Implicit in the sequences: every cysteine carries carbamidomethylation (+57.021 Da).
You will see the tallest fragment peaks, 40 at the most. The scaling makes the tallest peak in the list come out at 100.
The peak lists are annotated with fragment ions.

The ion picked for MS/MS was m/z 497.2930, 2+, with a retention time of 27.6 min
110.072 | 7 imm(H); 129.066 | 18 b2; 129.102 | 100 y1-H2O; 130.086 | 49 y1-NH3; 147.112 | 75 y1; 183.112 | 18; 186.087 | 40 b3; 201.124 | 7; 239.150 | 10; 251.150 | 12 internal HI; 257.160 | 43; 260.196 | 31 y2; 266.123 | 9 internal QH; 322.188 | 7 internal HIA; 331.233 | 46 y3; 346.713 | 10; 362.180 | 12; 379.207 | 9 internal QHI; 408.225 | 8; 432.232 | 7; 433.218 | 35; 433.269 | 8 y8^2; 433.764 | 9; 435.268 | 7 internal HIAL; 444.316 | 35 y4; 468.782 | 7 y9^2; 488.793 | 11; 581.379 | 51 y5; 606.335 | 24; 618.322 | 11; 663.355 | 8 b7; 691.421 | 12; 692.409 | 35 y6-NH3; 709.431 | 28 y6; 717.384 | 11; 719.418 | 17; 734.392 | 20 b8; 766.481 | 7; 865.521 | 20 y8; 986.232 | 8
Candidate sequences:
1. GAGVQHIALK [99%]
PTMs: none
Formula: C44H76N14O12
Share of listed intensity explained: 71%
Source protein: 4-hydroxyphenylpyruvate dioxygenase (HPD, P32754)
Species: Homo sapiens
Measured neutral mass: 992.571 Da
Residues whose order the peaks leave open: none

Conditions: This sample is of Homo sapiens origin. Fragmented using HCD.